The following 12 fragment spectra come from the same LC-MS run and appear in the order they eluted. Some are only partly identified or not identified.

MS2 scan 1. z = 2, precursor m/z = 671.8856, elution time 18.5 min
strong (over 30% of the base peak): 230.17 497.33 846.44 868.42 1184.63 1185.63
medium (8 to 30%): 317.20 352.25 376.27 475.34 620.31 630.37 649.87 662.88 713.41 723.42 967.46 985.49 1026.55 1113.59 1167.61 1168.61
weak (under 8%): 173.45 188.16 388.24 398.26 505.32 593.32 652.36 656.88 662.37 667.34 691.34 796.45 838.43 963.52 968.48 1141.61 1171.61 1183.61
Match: [TMT6plex]-SAIETDVK[TMT6plex] with a sodium ion in place of a proton (+21.982 Da); the site is not settled, probability 90%
Identified fragments: 230.17 [whole tag] | 868.42 [b6] | 662.88 [p-H2O++] | 376.27 [y1] | 475.34 [y2] | 317.20 [b1] | 1026.55 [y7] | 713.41 [y4] | 630.37 [b4] | 388.24 [b2]

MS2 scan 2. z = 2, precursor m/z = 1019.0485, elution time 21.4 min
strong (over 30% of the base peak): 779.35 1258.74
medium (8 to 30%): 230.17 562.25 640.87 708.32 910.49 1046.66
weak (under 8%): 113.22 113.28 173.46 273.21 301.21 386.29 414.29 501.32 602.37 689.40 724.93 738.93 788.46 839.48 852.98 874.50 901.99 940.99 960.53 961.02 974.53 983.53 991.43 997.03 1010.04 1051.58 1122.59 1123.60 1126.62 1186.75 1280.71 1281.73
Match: unassigned

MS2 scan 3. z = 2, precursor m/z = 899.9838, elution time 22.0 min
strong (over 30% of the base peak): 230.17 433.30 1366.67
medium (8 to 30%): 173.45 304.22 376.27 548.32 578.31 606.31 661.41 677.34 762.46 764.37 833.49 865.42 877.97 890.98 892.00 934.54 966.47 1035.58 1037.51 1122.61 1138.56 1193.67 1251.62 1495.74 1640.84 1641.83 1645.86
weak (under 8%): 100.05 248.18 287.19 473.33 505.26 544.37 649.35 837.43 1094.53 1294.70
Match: [TMT6plex]-GW[Dioxidation]TASTTATIDGK[TMT6plex], probability 90%
Identified fragments: 433.30 [y2] | 230.17 [whole tag] | 1366.67 [b11] | 890.98 [p-H2O++] | 548.32 [y3] | 1037.51 [b8] | 606.31 [b3] | 764.37 [b5] | 677.34 [b4] | 1138.56 [b9] | 966.47 [b7] | 865.42 [b6] | 1122.61 [y9] | 762.46 [y5] | 833.49 [y6] | 1035.58 [y8] | 661.41 [y4] | 934.54 [y7] | 376.27 [y1] | 1495.74 [y12-NH3] | 578.31 [a3] | 1251.62 [b10] | 505.26 [b2] | 649.35 [a4] | 287.19 [b1] | 1294.70 [y11] | 837.43 [a6]

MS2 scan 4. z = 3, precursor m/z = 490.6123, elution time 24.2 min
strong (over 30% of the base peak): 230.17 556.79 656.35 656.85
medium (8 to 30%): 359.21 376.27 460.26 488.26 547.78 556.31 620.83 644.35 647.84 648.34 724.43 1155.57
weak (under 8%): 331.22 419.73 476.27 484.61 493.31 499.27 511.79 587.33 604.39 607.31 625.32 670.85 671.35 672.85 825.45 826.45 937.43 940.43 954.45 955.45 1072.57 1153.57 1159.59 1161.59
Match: [TMT6plex]-EEVGLSLDK[TMT6plex] with a sodium ion in place of a proton (+21.982 Da); the site is not settled, probability 90%
Identified fragments: 230.17 [whole tag] | 488.26 [b2] | 376.27 [y1] | 556.31 [y8++] | 359.21 [b1] | 460.26 [a2] | 644.35 [b4] | 484.61 [p-H2O+++] | 826.45 [b6-H2O] | 587.33 [b3] | 331.22 [a1]

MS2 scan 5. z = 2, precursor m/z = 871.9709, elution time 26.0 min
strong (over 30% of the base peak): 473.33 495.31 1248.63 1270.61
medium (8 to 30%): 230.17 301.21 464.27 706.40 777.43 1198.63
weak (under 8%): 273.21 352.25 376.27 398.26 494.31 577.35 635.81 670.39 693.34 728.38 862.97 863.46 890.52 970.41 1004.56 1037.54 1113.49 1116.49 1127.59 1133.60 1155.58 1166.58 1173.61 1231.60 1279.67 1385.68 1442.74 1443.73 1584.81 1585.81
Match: [TMT6plex]-AYIEALNEDPK[TMT6plex] with a sodium ion in place of a proton (+21.982 Da) (unlocalised), probability 90%
Identified fragments: 1270.61 [b9] | 473.33 [y2] | 230.17 [whole tag] | 706.40 [b4] | 464.27 [b2] | 301.21 [b1] | 777.43 [b5] | 577.35 [b3] | 890.52 [b6] | 863.46 [p-NH3++] | 273.21 [a1] | 1037.54 [y7] | 376.27 [y1] | 1279.67 [y9] | 1442.74 [y10] | 1133.60 [b8] | 1166.58 [y8] | 1004.56 [b7] | 862.97 [p-H2O++]

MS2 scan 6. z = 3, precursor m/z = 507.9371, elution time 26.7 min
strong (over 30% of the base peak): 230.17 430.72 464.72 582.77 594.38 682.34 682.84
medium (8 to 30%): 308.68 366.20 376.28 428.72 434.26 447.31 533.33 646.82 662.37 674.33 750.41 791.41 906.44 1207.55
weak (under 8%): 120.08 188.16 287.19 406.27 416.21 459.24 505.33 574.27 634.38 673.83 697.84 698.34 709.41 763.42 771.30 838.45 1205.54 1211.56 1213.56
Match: [TMT6plex]-GFVEEDFAK[TMT6plex] with a sodium ion in place of a proton (+21.982 Da); the site is not settled, probability 90%
Identified fragments: 430.72 [y5++] | 230.17 [whole tag] | 594.38 [y3] | 662.37 [b4] | 366.20 [y4++] | 376.28 [y1] | 434.26 [b2] | 533.33 [b3] | 447.31 [y2] | 791.41 [b5] | 634.38 [a4] | 287.19 [b1] | 120.08 [imm(F)] | 406.27 [a2] | 505.33 [a3] | 763.42 [a5]

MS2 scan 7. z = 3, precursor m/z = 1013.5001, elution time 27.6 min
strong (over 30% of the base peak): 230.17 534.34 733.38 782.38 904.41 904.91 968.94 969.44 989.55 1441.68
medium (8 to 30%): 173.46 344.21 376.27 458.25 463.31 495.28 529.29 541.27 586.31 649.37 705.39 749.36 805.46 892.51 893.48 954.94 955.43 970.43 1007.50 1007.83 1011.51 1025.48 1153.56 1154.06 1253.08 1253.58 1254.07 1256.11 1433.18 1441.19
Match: [TMT6plex]-NNAGFPHNVVFDEDEIPSGVDASK[TMT6plex] with a sodium ion in place of a proton (+21.982 Da); the site is not settled, probability 90%
Identified fragments: 969.44 [b15++ 13C] | 989.55 [y8] | 904.91 [b14++ 13C] | 968.94 [b15++] | 534.34 [y3] | 904.41 [b14++] | 230.17 [whole tag] | 733.38 [b5] | 1154.06 [y19++ 13C] | 1007.83 [p-NH3+++] | 1253.58 [b21++ 13C] | 1025.48 [b16++] | 586.31 [b4] | 649.37 [y4] | 376.27 [y1] | 705.39 [a5] | 463.31 [y2] | 541.27 [b8++] | 1153.56 [y19++] | 805.46 [y6] | 749.36 [y12++] | 495.28 [y8++] | 529.29 [b3] | 1253.08 [b21++] | 344.21 [b1] | 458.25 [b2] | 1007.50 [p-H2O+++]

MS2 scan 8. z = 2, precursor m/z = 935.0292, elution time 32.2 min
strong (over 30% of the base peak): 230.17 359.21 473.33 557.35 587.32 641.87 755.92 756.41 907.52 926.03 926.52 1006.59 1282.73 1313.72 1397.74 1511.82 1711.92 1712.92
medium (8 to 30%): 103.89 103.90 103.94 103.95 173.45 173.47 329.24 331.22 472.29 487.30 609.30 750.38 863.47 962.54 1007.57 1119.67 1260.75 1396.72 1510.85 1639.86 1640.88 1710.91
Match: unknown

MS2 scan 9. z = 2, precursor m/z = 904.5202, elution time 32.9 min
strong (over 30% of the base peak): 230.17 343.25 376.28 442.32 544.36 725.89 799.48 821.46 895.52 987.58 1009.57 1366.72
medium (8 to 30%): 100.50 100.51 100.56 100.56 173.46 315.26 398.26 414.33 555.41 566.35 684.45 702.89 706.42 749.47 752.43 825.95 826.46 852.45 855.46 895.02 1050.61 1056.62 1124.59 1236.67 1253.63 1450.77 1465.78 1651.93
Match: not identified

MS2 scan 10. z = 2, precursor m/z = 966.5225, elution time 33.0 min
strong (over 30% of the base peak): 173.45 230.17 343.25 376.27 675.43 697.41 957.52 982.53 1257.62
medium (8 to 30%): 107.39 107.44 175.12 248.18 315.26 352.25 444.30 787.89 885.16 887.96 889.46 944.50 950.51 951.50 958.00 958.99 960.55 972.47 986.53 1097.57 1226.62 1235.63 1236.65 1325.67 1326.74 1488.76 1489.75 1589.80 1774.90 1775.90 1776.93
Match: [TMT6plex]-ITYVEDVADGLEK[TMT6plex], carrying a sodium ion in place of a proton (+21.982 Da) at an undetermined site, probability 90%
Identified fragments: 230.17 [whole tag] | 1257.62 [b9] | 343.25 [b1] | 982.53 [y7] | 957.52 [p-H2O++] | 675.43 [y4] | 376.27 [y1] | 958.00 [p-NH3++] | 950.51 [b6] | 315.26 [a1] | 1589.80 [y12] | 444.30 [b2] | 1226.62 [y9] | 1097.57 [y8] | 1325.67 [y10] | 1488.76 [y11]

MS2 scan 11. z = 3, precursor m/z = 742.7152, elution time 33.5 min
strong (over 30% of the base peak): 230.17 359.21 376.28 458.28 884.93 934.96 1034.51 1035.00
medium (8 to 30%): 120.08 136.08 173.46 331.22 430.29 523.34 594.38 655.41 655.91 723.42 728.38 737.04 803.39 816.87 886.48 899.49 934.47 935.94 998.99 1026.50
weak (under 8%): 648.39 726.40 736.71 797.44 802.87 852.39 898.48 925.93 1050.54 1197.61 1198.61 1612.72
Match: no confident match

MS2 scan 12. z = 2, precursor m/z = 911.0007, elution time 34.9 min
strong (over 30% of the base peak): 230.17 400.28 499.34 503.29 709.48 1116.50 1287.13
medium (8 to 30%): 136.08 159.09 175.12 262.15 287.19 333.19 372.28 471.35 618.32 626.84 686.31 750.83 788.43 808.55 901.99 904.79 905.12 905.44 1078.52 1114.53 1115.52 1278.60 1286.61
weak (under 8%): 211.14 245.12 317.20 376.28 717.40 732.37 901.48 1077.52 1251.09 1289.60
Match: [TMT6plex]-GC[Carbamidomethyl]SPLRNFRSQIR via the M+1 peak, probability 25%; or [TMT6plex]-SFTLVFPESWK[TMT6plex] plus a sodium ion in place of a proton (+21.982 Da), site not determined, probability 10%
Identified fragments under the best match: 503.29 [y4] | 230.17 [whole tag] | 175.12 [y1] | 287.19 [b1] | 901.99 [p-NH3++] | 901.48 [p-H2O++]

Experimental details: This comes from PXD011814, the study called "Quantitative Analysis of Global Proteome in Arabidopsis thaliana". The sample was sourced from Arabidopsis thaliana. Sample details: material: seedling. Enzyme used for proteolysis: trypsin. These are HCD spectra acquired on Q Exactive.